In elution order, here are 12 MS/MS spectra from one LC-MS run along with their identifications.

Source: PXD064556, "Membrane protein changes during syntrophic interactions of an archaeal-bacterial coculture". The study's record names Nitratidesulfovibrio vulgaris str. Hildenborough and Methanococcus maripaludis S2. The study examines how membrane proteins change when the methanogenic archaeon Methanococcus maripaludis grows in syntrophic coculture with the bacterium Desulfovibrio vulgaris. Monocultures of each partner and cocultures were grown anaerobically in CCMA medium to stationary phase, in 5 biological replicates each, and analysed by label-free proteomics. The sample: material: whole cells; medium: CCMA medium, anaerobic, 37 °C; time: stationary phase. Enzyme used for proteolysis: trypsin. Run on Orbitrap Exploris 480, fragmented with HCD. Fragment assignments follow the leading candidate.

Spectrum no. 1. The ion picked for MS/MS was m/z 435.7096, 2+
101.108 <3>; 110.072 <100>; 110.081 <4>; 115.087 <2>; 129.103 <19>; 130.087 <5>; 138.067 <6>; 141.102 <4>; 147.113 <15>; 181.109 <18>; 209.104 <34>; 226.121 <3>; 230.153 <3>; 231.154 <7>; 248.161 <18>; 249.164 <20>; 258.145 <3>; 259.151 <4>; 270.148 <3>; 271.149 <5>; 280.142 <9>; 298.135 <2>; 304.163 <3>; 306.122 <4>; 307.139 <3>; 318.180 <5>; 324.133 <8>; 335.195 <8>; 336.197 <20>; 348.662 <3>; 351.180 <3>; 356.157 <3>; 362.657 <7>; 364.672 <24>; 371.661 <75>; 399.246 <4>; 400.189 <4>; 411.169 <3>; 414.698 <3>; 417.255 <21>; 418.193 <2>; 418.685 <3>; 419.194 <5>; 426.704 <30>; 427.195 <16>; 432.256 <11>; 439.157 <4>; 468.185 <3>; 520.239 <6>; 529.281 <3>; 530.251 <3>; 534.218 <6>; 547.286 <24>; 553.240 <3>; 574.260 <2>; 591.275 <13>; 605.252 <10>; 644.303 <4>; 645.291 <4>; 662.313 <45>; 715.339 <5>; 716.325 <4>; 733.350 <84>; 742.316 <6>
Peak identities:
* 147.113 = y1
* 432.256 = y3
* 547.286 = y4
* 662.313 = y5
* 733.350 = y6
* 209.104 = b2
* 324.133 = b3
* 439.157 = b4
* 298.135 = b5 2+
* 362.657 = b6 2+
* 129.103 = y1-H2O
* 130.087 = y1-NH3
* 258.145 = y2-H2O
* 529.281 = y4-H2O
* 530.251 = y4-NH3
* 644.303 = y5-H2O
* 645.291 = y5-NH3
* 715.339 = y6-H2O
* 716.325 = y6-NH3
* 306.122 = b3-H2O
* 181.109 = a2
* 426.704 = precursor-H2O 2+
* 427.195 = precursor-NH3 2+
* 101.108 = K immonium
* 110.072 = H immonium
Suggested sequence: HADDREK
Posterior probability: 99%
Close rivals: none
Chemical formula: C34H55N13O14
Mass error: +6.3 ppm
Matched intensity: 58%
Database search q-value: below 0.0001
Protein: Membrane protein insertase YidC (yidC, Q72D53)
Precursor neutral mass: 869.405 Da

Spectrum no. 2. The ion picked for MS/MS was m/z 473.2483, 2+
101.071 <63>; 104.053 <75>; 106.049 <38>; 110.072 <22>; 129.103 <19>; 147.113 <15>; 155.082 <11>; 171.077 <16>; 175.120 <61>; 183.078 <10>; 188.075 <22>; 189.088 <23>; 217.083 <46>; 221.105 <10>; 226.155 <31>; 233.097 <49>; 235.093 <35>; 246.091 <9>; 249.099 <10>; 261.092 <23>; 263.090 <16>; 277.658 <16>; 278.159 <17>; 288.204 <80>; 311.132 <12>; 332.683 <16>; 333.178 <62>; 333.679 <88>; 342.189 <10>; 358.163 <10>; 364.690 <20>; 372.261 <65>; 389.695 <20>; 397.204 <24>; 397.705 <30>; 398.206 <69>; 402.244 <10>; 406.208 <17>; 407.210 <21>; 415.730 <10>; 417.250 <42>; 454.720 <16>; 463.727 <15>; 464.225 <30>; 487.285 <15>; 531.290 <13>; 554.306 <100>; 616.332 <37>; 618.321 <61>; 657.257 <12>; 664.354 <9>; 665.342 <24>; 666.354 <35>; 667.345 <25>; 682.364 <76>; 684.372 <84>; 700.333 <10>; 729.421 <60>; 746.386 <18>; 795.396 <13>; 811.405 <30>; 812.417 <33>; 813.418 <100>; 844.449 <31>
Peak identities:
* 147.113 = y1
* 372.261 = y3
* 487.285 = y4
* 616.332 = y5
* 729.421 = y6
* 844.449 = y7
* 217.083 = b2
* 129.103 = y1-H2O
* 189.088 = a2
Suggested sequence: TDLEDPKK
Posterior probability: 90%
Close rivals: none
Chemical formula: C40H68N10O16
Mass error: +0.6 ppm
Matched intensity: 15%
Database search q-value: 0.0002
Protein: DSBA-like thioredoxin domain protein (DVU_0034, Q72G27)
Precursor neutral mass: 944.482 Da
Another precursor seems to contribute: MEQHELR/2 at m/z 471.73, with y1 175.120, b2 261.092, y2 288.204, y3 417.250, y4 554.306, y5 682.364, y6 811.405

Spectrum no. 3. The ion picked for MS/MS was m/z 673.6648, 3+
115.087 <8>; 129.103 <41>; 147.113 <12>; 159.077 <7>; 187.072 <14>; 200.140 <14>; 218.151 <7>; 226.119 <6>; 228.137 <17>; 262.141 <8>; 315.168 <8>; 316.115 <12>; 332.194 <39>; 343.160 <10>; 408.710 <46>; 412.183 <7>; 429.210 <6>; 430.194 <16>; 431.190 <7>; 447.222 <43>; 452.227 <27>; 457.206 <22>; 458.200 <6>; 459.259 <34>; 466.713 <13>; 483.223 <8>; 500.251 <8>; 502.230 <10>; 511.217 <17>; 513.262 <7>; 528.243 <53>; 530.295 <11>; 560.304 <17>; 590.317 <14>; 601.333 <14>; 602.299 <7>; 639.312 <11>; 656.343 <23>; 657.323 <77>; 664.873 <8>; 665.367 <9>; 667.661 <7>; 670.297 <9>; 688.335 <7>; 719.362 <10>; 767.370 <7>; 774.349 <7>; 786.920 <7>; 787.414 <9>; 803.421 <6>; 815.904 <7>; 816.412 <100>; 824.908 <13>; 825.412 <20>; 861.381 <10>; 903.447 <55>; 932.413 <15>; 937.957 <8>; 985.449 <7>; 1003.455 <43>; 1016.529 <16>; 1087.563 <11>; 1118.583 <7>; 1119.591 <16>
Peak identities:
* 147.113 = y1
* 262.141 = y2
* 590.317 = y5
* 719.362 = y6
* 816.412 = y7
* 408.710 = y7 2+
* 903.447 = y8
* 452.227 = y8 2+
* 1016.529 = y9
* 1087.563 = y10
* 786.920 = y15 2+
* 187.072 = b2
* 316.115 = b3
* 774.349 = b7
* 861.381 = b8
* 431.190 = b8 2+
* 932.413 = b9
* 466.713 = b9 2+
* 1003.455 = b10
* 502.230 = b10 2+
* 129.103 = y1-H2O
* 500.251 = y9-NH3 2+
* 458.200 = b9-NH3 2+
* 985.449 = b10-H2O
* 159.077 = a2
* 667.661 = precursor-H2O 3+
* 200.140 = int. KA
* 787.414 = y15 2+ iso1
Suggested sequence: ADEMKAQSAALSPEAKEDK
Posterior probability: 99%
Close rivals: none
Chemical formula: C83H139N23O33S
Mass error: +4.9 ppm
Matched intensity: 48%
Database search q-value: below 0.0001
Protein: Outer membrane protein OmpH, putative (DVU_2370, Q729I1)
Precursor neutral mass: 2017.973 Da

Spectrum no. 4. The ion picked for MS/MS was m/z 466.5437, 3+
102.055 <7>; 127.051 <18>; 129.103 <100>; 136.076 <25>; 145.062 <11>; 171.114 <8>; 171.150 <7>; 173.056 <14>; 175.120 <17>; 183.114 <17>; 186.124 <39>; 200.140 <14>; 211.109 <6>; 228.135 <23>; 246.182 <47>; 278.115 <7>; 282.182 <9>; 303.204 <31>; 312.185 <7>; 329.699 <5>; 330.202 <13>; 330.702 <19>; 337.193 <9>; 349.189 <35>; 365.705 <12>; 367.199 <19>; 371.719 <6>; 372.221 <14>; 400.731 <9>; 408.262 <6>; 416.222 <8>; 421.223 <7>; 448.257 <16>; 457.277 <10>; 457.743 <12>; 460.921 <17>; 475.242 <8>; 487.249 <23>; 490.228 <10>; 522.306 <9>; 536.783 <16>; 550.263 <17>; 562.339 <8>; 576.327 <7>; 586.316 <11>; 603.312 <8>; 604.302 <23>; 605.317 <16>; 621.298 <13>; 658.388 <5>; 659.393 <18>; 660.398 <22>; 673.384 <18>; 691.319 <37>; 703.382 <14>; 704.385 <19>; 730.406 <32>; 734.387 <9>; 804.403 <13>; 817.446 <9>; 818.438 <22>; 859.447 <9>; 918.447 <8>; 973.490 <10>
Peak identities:
* 175.120 = y1
* 475.242 = y3
* 691.319 = y5
* 804.403 = y6
* 918.447 = y7
* 173.056 = b2
* 145.062 = a2
* 102.055 = E immonium
* 136.076 = Y immonium
Suggested sequence: GDGSYNLSEYHR
Posterior probability: 90%
Close rivals: none
Chemical formula: C59H84N18O22
Mass error: +6.1 ppm
Matched intensity: 13%
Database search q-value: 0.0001
Protein: Lipoprotein, putative (DVU_3128, Q726I0)
Precursor neutral mass: 1396.609 Da
Another precursor seems to contribute: QVVVNEGPSWKR/3 at m/z 466.92, with b2 228.135, y4 576.327, y5 673.384, y6 730.406, y7 859.447, y8 973.490

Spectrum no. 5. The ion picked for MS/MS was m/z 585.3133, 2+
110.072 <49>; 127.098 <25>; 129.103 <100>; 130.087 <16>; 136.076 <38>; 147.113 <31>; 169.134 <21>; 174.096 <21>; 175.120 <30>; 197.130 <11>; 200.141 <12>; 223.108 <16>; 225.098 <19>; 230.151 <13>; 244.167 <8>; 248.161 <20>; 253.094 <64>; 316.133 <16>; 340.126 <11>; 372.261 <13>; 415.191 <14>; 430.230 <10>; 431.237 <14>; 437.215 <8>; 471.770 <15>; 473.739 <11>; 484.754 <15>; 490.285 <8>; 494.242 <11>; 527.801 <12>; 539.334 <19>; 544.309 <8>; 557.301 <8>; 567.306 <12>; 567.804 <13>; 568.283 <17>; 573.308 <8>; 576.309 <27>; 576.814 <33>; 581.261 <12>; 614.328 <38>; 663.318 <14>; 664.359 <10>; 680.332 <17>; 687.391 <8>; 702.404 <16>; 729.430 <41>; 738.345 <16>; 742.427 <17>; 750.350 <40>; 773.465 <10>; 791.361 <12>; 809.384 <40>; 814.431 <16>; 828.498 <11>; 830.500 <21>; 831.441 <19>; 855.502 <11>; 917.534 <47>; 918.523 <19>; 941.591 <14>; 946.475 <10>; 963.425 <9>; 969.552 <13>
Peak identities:
* 147.113 = y1
* 248.161 = y2
* 490.285 = y4
* 773.465 = y7
* 830.500 = y8
* 917.534 = y9
* 527.801 = y10 2+
* 253.094 = b2
* 340.126 = b3
* 581.261 = b6
* 680.332 = b7
* 809.384 = b8
* 129.103 = y1-H2O
* 130.087 = y1-NH3
* 230.151 = y2-H2O
* 791.361 = b8-H2O
* 225.098 = a2
* 576.309 = precursor-H2O 2+
* 110.072 = H immonium
* 576.814 = precursor-H2O 2+ iso1
Suggested sequence: DHSGALVEITK
Posterior probability: 99%
Close rivals: none
Chemical formula: C50H84N14O18
Mass error: +2.8 ppm
Matched intensity: 44%
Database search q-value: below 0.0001
Precursor neutral mass: 1168.612 Da
Another precursor seems to contribute: EHATLEGAPVSGAAGEMK/3 at m/z 585.62, with y7 663.318, b7 738.345, y8 750.350, y10 946.475

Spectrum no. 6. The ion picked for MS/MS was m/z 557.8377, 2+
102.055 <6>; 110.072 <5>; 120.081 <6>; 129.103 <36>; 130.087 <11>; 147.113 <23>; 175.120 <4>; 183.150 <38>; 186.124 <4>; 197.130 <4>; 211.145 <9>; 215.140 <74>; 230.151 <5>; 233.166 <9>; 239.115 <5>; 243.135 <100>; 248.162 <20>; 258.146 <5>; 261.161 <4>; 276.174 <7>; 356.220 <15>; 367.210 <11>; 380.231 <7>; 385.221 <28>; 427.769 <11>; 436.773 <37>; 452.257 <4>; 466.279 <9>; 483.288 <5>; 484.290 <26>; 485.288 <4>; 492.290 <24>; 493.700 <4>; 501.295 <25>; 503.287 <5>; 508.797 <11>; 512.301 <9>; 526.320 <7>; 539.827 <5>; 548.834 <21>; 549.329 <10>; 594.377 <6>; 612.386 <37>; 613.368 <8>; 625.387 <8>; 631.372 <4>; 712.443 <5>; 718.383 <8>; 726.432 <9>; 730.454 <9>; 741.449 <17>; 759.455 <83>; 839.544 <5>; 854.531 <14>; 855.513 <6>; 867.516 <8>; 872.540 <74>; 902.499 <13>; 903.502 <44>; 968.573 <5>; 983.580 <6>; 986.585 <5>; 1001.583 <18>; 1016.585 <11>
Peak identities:
* 147.113 = y1
* 248.162 = y2
* 385.221 = y3
* 484.290 = y4
* 612.386 = y5
* 759.455 = y6
* 380.231 = y6 2+
* 872.540 = y7
* 436.773 = y7 2+
* 1001.583 = y8
* 501.295 = y8 2+
* 243.135 = b2
* 356.220 = b3
* 503.287 = b4
* 730.454 = b6
* 867.516 = b7
* 129.103 = y1-H2O
* 130.087 = y1-NH3
* 230.151 = y2-H2O
* 367.210 = y3-H2O
* 466.279 = y4-H2O
* 594.377 = y5-H2O
* 741.449 = y6-H2O
* 854.531 = y7-H2O
* 855.513 = y7-NH3
* 427.769 = y7-H2O 2+
* 983.580 = y8-H2O
* 492.290 = y8-H2O 2+
* 613.368 = b5-H2O
* 712.443 = b6-H2O
* 215.140 = a2
* 548.834 = precursor-H2O 2+
* 549.329 = precursor-NH3 2+
* 233.166 = int. IF-CO
* 239.115 = int. HT
* 261.161 = int. IF
* 276.174 = int. FK
* 512.301 = int. FKVH
* 102.055 = E immonium
* 110.072 = H immonium
* 120.081 = F immonium
Suggested sequence: LEIFKVHTK
Posterior probability: 99%
Close rivals: none
Chemical formula: C53H87N13O13
Mass error: +5.6 ppm
Matched intensity: 79%
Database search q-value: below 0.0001
Protein: CDC48 cell division cycle protein family member (MMP0176, Q6M0U2)
Precursor neutral mass: 1113.661 Da

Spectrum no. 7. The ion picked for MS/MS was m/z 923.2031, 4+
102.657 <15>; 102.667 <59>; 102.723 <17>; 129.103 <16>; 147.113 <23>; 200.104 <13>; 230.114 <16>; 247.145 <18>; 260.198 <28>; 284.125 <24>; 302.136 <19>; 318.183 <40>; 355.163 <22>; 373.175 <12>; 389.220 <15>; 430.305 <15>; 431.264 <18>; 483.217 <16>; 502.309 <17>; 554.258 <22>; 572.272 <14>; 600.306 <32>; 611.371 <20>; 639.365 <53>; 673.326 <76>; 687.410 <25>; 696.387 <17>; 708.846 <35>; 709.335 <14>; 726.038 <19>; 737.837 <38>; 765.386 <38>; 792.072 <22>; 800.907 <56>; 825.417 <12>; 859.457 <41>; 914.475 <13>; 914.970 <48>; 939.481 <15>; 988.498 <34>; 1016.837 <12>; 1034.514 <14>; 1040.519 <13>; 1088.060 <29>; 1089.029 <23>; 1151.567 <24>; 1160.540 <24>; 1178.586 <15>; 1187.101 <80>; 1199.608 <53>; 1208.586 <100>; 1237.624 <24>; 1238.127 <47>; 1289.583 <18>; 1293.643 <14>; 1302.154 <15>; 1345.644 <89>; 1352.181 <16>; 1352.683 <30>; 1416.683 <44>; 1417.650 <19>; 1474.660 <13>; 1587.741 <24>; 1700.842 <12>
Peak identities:
* 147.113 = y1
* 1199.608 = y10
* 600.306 = y10 2+
* 939.481 = y15 2+
* 1088.060 = y18 2+
* 1187.101 = y20 2+
* 1237.624 = y21 2+
* 825.417 = y21 3+
* 1352.181 = y23 2+
* 302.136 = b3
* 373.175 = b4
* 572.272 = b6
* 1587.741 = b29 2+
* 129.103 = y1-H2O
* 1178.586 = y20-NH3 2+
* 284.125 = b3-H2O
* 355.163 = b4-H2O
* 483.217 = b5-H2O
* 554.258 = b6-H2O
* 1238.127 = y21 2+ iso1
* 1352.683 = y23 2+ iso1
Suggested sequence: ETAAQAADTQTQTPTPEAHEWLIPEEGRDQLQK
Posterior probability: 90%
Close rivals: none
Chemical formula: C157H245N45O58
Mass error: +6.2 ppm
Matched intensity: 30%
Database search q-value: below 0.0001
Protein: AhpF family protein/thioredoxin reductase (DVU_0283, Q72FD1)
Precursor neutral mass: 3688.783 Da
Another precursor seems to contribute: FVALAHGYEGDEQGLLK/2 at m/z 923.98, with b2 247.145, y2 260.198, b3 318.183, y4 430.305, b4 431.264, b6 639.365, y6 687.410, b7 696.387, y8 859.457, b9 988.498, y10 1151.567, b11 1160.540, y11 1208.586, b12 1289.583, y12 1345.644, y13 1416.683, b13 1417.650, b14 1474.660, b16 1700.842

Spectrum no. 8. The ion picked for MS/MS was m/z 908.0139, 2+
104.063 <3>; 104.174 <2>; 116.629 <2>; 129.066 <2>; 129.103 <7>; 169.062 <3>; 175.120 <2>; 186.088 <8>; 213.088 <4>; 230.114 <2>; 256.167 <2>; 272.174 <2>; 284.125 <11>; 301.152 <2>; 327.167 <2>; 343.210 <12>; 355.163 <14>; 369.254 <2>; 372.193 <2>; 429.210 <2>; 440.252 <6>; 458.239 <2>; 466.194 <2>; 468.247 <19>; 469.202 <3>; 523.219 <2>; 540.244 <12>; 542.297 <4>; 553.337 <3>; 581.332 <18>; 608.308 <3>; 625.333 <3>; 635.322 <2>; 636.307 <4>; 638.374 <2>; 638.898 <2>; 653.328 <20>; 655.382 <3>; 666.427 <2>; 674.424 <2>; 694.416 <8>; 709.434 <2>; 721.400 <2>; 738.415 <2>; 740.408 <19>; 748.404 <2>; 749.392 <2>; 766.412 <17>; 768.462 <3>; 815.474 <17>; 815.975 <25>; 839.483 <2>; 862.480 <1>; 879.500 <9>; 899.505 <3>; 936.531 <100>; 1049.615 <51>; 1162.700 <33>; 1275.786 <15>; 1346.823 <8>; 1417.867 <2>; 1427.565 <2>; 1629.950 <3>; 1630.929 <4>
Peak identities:
* 175.120 = y1
* 272.174 = y2
* 343.210 = y3
* 458.239 = y4
* 740.408 = y7
* 839.483 = y8
* 936.531 = y9
* 1049.615 = y10
* 1162.700 = y11
* 1275.786 = y12
* 1346.823 = y13
* 1417.867 = y14
* 709.434 = y14 2+
* 1629.950 = y16
* 815.474 = y16 2+
* 186.088 = b2
* 469.202 = b5
* 540.244 = b6
* 653.328 = b7
* 766.412 = b8
* 879.500 = b9
* 169.062 = b2-NH3
* 523.219 = b6-NH3
* 635.322 = b7-H2O
* 636.307 = b7-NH3
* 748.404 = b8-H2O
* 749.392 = b8-NH3
* 625.333 = a7
* 738.415 = a8
* 899.505 = precursor-NH3 2+
* 213.088 = int. PD
* 256.167 = int. AAL
* 284.125 = int. PDA
* 301.152 = int. GKD
* 355.163 = int. PDAA
* 369.254 = int. AALI
* 468.247 = int. PDAAL
* 581.332 = int. PDAALI
* 815.975 = y16 2+ iso1
Suggested sequence: GQPDAALILPVPGKDAPR
Posterior probability: 99%
Close rivals: none
Chemical formula: C81H135N23O24
Mass error: +4.5 ppm
Matched intensity: 86%
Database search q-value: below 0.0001
Protein: High-molecular-weight cytochrome c (hmcA, P24092)
Precursor neutral mass: 1814.013 Da

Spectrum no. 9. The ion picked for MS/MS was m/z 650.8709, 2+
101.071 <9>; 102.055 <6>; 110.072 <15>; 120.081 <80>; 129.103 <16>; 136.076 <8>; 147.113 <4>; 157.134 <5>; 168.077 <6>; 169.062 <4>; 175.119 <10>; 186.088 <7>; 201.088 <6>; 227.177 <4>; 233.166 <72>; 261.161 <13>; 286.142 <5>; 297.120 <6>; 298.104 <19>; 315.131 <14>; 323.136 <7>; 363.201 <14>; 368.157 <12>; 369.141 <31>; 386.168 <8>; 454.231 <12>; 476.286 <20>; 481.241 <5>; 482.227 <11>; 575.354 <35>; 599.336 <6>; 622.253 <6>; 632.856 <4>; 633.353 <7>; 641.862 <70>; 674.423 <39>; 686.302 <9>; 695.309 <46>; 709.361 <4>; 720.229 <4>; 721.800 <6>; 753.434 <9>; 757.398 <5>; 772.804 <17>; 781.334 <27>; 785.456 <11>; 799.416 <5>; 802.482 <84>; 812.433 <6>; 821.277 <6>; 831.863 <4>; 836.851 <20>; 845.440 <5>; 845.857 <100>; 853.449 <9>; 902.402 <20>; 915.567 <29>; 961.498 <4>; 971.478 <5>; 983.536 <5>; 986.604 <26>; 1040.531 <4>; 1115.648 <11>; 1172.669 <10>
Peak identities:
* 175.119 = y1
* 363.201 = y3
* 476.286 = y4
* 575.354 = y5
* 674.423 = y6
* 802.482 = y7
* 915.567 = y8
* 986.604 = y9
* 1115.648 = y10
* 1172.669 = y11
* 186.088 = b2
* 315.131 = b3
* 386.168 = b4
* 785.456 = y7-NH3
* 168.077 = b2-H2O
* 169.062 = b2-NH3
* 297.120 = b3-H2O
* 298.104 = b3-NH3
* 368.157 = b4-H2O
* 369.141 = b4-NH3
* 481.241 = b5-H2O
* 482.227 = b5-NH3
* 709.361 = b7-NH3
* 101.071 = a1
* 641.862 = precursor-H2O 2+
* 201.088 = int. EA
* 102.055 = E immonium
Suggested sequence: QGEAIQVVLSTR
Posterior probability: 99%
Close rivals: none
Chemical formula: C55H97N17O19
Mass error: +9.7 ppm
Matched intensity: 47%
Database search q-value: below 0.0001
Protein: Anthranilate synthase, component I (DVU_0465, Q72EV3)
Precursor neutral mass: 1299.727 Da

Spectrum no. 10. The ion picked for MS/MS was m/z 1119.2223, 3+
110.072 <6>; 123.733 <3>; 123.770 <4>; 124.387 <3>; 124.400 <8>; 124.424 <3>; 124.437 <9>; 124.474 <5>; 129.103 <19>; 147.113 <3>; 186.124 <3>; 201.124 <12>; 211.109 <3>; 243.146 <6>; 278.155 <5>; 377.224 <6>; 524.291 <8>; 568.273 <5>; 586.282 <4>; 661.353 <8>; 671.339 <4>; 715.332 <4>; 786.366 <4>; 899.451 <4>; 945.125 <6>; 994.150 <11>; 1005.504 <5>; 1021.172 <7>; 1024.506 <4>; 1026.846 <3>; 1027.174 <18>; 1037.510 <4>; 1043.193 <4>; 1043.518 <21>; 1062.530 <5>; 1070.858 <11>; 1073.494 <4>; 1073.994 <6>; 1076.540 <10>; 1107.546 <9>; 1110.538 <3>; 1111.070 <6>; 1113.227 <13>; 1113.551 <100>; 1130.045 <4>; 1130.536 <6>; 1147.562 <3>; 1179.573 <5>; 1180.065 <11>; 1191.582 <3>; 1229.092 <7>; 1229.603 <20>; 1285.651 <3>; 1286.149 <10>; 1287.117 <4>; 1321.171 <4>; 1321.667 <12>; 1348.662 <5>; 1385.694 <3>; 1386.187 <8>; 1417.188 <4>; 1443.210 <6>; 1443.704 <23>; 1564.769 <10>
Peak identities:
* 147.113 = y1
* 278.155 = y2
* 377.224 = y3
* 524.291 = y4
* 661.353 = y5
* 1062.530 = y8
* 1191.582 = y9
* 1073.494 = y18 2+
* 1130.045 = y19 2+
* 1179.573 = y20 2+
* 1229.092 = y21 2+
* 1285.651 = y22 2+
* 1321.171 = y23 2+
* 1385.694 = y24 2+
* 1443.210 = y25 2+
* 586.282 = b6
* 715.332 = b7
* 786.366 = b8
* 899.451 = b9
* 1147.562 = b22 2+
* 129.103 = y1-H2O
* 211.109 = b2-H2O
* 568.273 = b6-H2O
* 201.124 = a2
* 1113.227 = precursor-H2O 3+
* 1113.551 = precursor-NH3 3+
* 186.124 = int. GK
* 243.146 = int. GGK
* 110.072 = H immonium
* 1073.994 = y18 2+ iso1
* 1180.065 = y20 2+ iso1
* 1321.667 = y23 2+ iso1
* 1386.187 = y24 2+ iso1
Suggested sequence: EVGGKDEAIVVISRDTSSGTYESWQHFVMK
Posterior probability: 99%
Close rivals: none
Chemical formula: C147H227N39O49S
Mass error: +7.7 ppm
Matched intensity: 55%
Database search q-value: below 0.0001
Protein: Phosphate-binding protein (pstS, Q728X5)
Precursor neutral mass: 3354.645 Da

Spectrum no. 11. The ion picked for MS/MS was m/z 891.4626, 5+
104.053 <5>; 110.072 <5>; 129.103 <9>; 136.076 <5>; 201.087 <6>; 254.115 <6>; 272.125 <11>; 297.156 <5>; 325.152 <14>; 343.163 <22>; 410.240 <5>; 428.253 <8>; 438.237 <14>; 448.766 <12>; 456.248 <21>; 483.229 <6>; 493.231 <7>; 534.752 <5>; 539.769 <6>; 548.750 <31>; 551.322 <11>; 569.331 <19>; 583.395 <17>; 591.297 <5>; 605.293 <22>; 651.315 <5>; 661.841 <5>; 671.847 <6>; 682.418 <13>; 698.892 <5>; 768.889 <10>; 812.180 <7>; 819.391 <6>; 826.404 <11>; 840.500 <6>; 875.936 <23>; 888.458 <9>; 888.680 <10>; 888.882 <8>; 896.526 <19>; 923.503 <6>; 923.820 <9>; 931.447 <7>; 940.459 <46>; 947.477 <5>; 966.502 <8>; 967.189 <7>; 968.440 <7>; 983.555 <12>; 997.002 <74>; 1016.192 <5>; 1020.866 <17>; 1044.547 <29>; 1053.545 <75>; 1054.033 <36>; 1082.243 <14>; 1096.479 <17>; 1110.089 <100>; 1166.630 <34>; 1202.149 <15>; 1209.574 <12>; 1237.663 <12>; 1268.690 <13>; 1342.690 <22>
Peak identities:
* 583.395 = y5
* 896.526 = y8
* 448.766 = y8 2+
* 983.555 = y9
* 1268.690 = y12
* 698.892 = y13 2+
* 840.500 = y16 2+
* 923.503 = y25 3+
* 966.502 = y26 3+
* 1020.866 = y27 3+
* 1044.547 = y28 3+
* 1082.243 = y29 3+
* 968.440 = b8
* 1096.479 = b9
* 548.750 = b9 2+
* 1209.574 = b10
* 605.293 = b10 2+
* 661.841 = b11 2+
* 104.053 = M immonium
* 110.072 = H immonium
* 136.076 = Y immonium
Suggested sequence: MPTRYGDFQIIAYENELHDETHIALVKGDISPSEPVLVR
Posterior probability: 90%
Close rivals: none
Chemical formula: C199H310N52O62S
Mass error: +7.7 ppm
Matched intensity: 27%
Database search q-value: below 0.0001
Protein: Riboflavin biosynthesis protein RibBA (ribAB, Q72CT4)
Precursor neutral mass: 4452.277 Da
Another precursor seems to contribute: EAAAILLIEVDGHPAQVEDDAATVVK/3 at m/z 892.14, with b2 201.087, b3 272.125, b4 343.163, b5 456.248, b6 569.331, b7 682.418, y9 947.477, y13 1342.690

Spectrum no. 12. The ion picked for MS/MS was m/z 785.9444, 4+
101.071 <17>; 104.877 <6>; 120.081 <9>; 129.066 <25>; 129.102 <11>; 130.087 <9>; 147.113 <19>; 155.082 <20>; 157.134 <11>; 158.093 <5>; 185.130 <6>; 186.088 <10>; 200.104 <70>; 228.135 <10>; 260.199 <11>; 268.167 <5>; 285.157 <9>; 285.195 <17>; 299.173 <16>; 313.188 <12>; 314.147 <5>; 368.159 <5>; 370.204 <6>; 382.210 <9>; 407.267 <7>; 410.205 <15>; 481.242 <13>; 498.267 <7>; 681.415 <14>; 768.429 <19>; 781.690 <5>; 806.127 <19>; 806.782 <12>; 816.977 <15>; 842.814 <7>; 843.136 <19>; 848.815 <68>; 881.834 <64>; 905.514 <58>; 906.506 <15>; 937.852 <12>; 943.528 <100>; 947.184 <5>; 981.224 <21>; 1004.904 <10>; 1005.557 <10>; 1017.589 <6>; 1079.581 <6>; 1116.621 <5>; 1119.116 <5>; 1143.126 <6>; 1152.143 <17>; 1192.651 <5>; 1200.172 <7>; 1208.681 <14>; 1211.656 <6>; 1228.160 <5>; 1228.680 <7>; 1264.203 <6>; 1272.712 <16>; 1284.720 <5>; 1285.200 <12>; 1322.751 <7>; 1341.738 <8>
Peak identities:
* 147.113 = y1
* 260.199 = y2
* 407.267 = y3
* 681.415 = y12 2+
* 816.977 = y14 2+
* 1116.621 = y19 2+
* 1152.143 = y20 2+
* 768.429 = y20 3+
* 1208.681 = y21 2+
* 806.127 = y21 3+
* 1272.712 = y22 2+
* 848.815 = y22 3+
* 881.834 = y23 3+
* 905.514 = y24 3+
* 943.528 = y25 3+
* 981.224 = y26 3+
* 1004.904 = y27 3+
* 129.066 = b2
* 200.104 = b3
* 313.188 = b4
* 498.267 = b6
* 129.102 = y1-H2O
* 130.087 = y1-NH3
* 1143.126 = y20-H2O 2+
* 1200.172 = y21-NH3 2+
* 1264.203 = y22-NH3 2+
* 410.205 = b5-NH3
* 481.242 = b6-NH3
* 101.071 = a2
* 285.195 = a4
* 781.690 = precursor-NH3 4+
* 157.134 = int. AL-CO
* 158.093 = int. NA-CO
* 185.130 = int. AL
* 186.088 = int. NA
* 228.135 = int. LN
* 285.157 = int. NAV
* 299.173 = int. ALN
* 120.081 = F immonium
Suggested sequence: GAALNAVQIAEELIDRDLVAVRDTTVFLK
Posterior probability: 99%
Close rivals: none
Chemical formula: C139H234N38O44
Mass error: +7.8 ppm
Matched intensity: 79%
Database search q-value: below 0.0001
Protein: Aspartate-semialdehyde dehydrogenase (asd, Q726Q8)
Precursor neutral mass: 3139.748 Da